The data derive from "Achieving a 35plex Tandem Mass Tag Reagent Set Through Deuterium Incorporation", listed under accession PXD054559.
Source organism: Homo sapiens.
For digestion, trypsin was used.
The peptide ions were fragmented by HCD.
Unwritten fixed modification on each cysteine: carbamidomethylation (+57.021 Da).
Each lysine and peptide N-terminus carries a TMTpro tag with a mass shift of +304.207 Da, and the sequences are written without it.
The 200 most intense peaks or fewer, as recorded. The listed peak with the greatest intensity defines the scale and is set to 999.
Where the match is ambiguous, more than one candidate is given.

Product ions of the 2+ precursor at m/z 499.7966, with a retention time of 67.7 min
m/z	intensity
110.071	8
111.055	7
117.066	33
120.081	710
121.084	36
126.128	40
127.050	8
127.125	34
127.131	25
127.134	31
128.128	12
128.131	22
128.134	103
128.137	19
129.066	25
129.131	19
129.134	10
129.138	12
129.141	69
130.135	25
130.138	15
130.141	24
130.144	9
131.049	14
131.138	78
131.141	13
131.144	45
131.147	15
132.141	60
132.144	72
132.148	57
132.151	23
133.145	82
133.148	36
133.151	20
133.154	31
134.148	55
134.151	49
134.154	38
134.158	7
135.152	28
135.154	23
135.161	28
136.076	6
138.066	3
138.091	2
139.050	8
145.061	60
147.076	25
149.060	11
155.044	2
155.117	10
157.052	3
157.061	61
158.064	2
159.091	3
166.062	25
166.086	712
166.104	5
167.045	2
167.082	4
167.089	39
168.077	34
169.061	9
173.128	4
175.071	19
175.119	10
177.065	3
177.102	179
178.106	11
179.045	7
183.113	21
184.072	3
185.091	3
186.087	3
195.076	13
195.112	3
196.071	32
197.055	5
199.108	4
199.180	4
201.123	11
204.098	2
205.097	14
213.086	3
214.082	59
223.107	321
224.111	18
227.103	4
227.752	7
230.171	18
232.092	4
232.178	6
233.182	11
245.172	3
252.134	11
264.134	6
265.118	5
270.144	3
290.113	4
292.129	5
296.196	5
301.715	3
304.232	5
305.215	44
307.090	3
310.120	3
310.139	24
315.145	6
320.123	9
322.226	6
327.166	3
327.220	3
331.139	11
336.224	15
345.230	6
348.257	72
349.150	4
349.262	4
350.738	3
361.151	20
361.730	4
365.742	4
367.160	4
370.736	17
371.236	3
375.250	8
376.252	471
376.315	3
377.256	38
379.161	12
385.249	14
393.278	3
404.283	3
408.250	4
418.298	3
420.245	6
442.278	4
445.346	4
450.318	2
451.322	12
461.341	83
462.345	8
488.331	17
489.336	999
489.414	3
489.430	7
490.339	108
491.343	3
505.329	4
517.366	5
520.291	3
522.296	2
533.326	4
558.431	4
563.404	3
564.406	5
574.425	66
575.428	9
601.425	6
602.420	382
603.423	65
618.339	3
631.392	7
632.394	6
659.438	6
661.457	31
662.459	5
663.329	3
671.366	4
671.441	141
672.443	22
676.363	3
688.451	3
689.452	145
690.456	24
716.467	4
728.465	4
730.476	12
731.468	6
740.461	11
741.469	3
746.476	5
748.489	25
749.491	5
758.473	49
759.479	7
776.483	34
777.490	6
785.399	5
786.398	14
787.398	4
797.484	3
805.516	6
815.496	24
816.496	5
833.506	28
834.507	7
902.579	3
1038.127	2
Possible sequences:
1) ALLSSGF, leaning, 70%
2) another sequence or form, doubtful, 30%
Precursor neutral mass: 997.579 Da
Marked peaks: 166.086 y1+, 223.107 y2+, 310.139 y3+, 376.252 b1+, 489.336 b2+, 602.420 b3+, 689.452 b4+, 776.483 b5+, 833.506 b6+, 205.097 y2-H2O+, 292.129 y3-H2O+, 379.161 y4-H2O+, 671.441 b4-H2O+, 758.473 b5-H2O+, 815.496 b6-H2O+, 348.257 a1+, 461.341 a2+, 574.425 a3+, 661.457 a4+, 748.489 a5+, 117.066 int. SG-CO, 127.050 int. SG-H2O, 145.061 int. SG, 147.076 int. SS-CO, 157.061 int. SS-H2O, 173.128 int. LS-CO, 175.071 int. SS, 183.113 int. LS-H2O, 201.123 int. LS, 214.082 int. SSG-H2O, 232.092 int. SSG, 120.081 F immonium, 305.215 whole tag, 126.128 tag reporter, 127.125 tag reporter, 127.131 tag reporter, 127.134 tag reporter, 128.128 tag reporter, 128.131 tag reporter, 128.134 tag reporter, 128.137 tag reporter, 129.131 tag reporter, 129.134 tag reporter, 129.138 tag reporter, 129.141 tag reporter, 130.135 tag reporter, 130.138 tag reporter, 130.141 tag reporter, 130.144 tag reporter, 131.138 tag reporter, 131.141 tag reporter, 131.144 tag reporter, 131.147 tag reporter, 132.141 tag reporter, 132.144 tag reporter, 132.148 tag reporter, 132.151 tag reporter, 133.145 tag reporter, 133.148 tag reporter, 133.151 tag reporter, 133.154 tag reporter, 134.148 tag reporter, 134.151 tag reporter, 134.154 tag reporter, 134.158 tag reporter, 135.152 tag reporter, 135.154 tag reporter, 135.161 tag reporter, 121.084 F immonium isotope, 158.064 int. SS-H2O isotope, 224.111 y2+ isotope, 349.262 a1+ isotope, 377.256 b1+ isotope, 462.345 a2+ isotope, 490.339 b2+ isotope, 491.343 b2+ 2nd isotope, 575.428 a3+ isotope, 603.423 b3+ isotope, 662.459 a4+ isotope, 672.443 b4-H2O+ isotope, 690.456 b4+ isotope, 749.491 a5+ isotope, 759.479 b5-H2O+ isotope, 777.490 b5+ isotope, 816.496 b6-H2O+ isotope, 834.507 b6+ isotope